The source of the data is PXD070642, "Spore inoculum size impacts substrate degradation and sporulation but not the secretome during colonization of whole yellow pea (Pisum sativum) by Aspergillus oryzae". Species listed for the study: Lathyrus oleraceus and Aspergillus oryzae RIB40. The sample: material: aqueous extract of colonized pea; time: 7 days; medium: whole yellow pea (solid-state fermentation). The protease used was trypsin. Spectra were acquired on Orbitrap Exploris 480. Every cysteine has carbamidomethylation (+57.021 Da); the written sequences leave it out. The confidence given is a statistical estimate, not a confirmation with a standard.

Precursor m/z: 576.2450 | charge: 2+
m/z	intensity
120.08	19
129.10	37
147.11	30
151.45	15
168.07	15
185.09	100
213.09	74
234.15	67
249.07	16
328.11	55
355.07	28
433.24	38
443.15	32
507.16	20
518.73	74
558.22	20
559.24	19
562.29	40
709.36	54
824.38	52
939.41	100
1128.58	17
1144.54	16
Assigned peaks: 147.11 is y1+ +K; 234.15 is y2+ +S; 433.24 is y4+ +AQ; 562.29 is y5+ +E; 709.36 is y6+ +F; 824.38 is y7+ +D; 939.41 is y8+ +D; 518.73 is y9++ +P; 213.09 is b2+ +DP; 328.11 is b3+ +D; 443.15 is b4+ +D; 129.10 is y1-H2O+; 185.09 is a2+; 120.08 is immonium F
Possible identities:
* DPDDFEAQSK | 99%
Error: -2.1 ppm | Matched intensity: 82% | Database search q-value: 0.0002 | Protein: hydroxyacid-oxoacid transhydrogenase (AO090003000243, Q2ULW4) | Taxon: Aspergillus oryzae | Order not fixed by the main ion series: A7-Q8